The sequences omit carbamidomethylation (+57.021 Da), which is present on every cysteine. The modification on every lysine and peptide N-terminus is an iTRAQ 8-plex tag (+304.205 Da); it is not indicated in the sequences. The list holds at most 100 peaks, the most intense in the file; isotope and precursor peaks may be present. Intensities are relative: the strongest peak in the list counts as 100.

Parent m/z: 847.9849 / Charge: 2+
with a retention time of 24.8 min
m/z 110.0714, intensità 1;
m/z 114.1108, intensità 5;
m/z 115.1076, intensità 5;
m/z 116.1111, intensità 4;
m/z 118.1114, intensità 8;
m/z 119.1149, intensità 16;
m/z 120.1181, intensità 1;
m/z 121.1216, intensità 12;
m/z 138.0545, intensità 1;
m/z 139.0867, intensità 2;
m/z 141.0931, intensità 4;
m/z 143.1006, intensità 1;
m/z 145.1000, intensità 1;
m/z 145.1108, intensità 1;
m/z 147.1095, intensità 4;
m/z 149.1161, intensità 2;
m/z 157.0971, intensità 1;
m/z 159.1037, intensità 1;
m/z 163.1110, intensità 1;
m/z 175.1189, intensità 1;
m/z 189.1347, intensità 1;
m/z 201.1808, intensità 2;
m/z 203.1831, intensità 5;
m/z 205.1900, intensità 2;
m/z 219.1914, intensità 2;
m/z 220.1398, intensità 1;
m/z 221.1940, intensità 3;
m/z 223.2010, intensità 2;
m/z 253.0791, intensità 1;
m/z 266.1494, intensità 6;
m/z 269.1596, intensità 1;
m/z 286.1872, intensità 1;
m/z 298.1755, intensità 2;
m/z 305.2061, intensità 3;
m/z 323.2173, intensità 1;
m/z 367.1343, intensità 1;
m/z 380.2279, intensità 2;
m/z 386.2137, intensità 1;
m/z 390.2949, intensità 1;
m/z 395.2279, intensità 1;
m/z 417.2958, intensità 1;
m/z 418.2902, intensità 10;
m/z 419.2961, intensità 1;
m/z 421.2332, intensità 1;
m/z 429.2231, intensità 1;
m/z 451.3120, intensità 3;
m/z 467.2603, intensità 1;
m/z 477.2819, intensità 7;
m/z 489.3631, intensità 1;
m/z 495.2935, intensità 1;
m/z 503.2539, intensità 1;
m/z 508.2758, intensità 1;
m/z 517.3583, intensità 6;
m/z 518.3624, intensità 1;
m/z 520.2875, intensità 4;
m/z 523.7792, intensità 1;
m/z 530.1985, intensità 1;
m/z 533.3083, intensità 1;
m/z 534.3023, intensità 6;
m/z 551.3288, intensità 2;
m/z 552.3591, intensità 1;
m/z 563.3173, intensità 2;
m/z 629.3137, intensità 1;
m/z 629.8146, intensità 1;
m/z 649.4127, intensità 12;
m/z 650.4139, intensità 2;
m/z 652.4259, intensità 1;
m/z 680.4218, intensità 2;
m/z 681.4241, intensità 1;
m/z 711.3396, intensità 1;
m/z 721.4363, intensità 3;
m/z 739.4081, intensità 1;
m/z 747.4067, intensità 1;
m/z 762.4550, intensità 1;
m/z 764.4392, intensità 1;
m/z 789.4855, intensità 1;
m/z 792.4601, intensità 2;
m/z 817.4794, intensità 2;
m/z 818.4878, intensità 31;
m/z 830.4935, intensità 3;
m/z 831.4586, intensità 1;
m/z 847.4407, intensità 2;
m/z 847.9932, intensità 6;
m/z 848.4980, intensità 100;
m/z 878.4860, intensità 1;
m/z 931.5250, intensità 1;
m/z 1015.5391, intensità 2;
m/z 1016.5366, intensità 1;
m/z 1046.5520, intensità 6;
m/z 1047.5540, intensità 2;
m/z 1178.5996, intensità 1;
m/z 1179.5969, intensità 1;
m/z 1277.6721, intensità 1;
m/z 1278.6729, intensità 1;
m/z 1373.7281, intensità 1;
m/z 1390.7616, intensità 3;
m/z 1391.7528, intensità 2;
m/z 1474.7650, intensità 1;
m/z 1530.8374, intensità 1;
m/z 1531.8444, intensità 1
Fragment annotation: 451.3120: y1, 552.3591: y2, 649.4127: y3, 764.4392: y4, 878.4860: y5, 1015.5391: y6, 508.2758: y6^2, 1178.5996: y7, 1277.6721: y8, 418.2902: b1, 517.3583: b2, 680.4218: b3, 817.4794: b4, 931.5250: b5, 1046.5520: b6, 523.7792: b6^2, 747.4067: y4-NH3, 390.2949: a1, 489.3631: a2, 652.4259: a3, 789.4855: a4, 367.1343: internal-HND, 530.1985: internal-YHND, 110.0714: imm(H), 114.1108: reporter ion, 115.1076: reporter ion, 116.1111: reporter ion, 118.1114: reporter ion, 119.1149: reporter ion, 120.1181: reporter ion, 121.1216: reporter ion, 419.2961: b1 M+1, 518.3624: b2 M+1, 650.4139: y3 M+1, 681.4241: b3 M+1, 1016.5366: y6 M+1, 1047.5540: b6 M+1, 1179.5969: y7 M+1, 1278.6729: y8 M+1
Candidate peptides: {"IVYHNDPTK": 0.99}
Modifications: only the fixed ones
Mass error: -3.6 ppm
Bonds covered: 8 of 8
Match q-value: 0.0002
Order not fixed by the main ion series: none

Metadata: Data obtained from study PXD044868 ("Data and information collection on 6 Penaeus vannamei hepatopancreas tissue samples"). Species: Penaeus vannamei. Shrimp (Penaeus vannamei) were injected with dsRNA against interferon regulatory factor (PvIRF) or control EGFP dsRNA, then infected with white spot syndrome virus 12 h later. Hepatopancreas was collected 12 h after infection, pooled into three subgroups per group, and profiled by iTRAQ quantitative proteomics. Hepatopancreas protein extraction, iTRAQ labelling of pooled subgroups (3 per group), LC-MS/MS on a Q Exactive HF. Conditions of this sample: material: hepatopancreas; treatment: white spot syndrome virus infection; time: 12 h post infection. Enzyme used for proteolysis: trypsin. Mass spectrometer: Q Exactive HF.